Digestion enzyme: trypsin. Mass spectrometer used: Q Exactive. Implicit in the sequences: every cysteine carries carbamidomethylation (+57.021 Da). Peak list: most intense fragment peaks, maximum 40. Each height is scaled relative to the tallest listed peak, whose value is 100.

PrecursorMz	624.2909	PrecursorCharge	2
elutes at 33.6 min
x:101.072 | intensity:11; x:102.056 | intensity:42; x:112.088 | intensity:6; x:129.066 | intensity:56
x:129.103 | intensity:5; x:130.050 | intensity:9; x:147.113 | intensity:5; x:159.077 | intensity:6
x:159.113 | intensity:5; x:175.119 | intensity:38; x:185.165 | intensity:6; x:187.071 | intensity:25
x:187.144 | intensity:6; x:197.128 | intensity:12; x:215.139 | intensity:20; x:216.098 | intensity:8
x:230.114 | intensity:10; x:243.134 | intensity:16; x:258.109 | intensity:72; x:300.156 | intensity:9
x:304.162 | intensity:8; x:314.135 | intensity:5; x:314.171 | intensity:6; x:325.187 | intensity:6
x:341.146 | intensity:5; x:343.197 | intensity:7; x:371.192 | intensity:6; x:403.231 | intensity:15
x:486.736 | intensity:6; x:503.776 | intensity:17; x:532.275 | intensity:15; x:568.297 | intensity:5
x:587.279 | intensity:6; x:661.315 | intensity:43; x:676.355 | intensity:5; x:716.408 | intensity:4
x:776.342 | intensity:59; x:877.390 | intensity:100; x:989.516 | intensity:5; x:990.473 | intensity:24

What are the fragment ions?
175.12 = y1; 304.16 = y2; 403.23 = y3; 532.28 = y4; 661.32 = y5; 776.34 = y6; 877.39 = y7; 990.47 = y8; 129.07 = b2; 258.11 = b3; 371.19 = b4; 486.74 = y8-H2O++; 101.07 = a2; 230.11 = a3; 343.20 = a4; 159.08 = GE-CO internal; 187.07 = GE internal; 187.14 = LT-CO internal; 197.13 = LT-H2O internal; 215.14 = LT internal; 243.13 = EL internal; 300.16 = GEL internal; 102.06 = imm. E; 112.09 = imm. R-NH3

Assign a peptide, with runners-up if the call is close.
AGELTDEEVER
Confidence: 99%
Alternatives: none

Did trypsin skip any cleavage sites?
None.

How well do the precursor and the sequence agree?
Expected m/z 624.2911; deviation -0.4 ppm.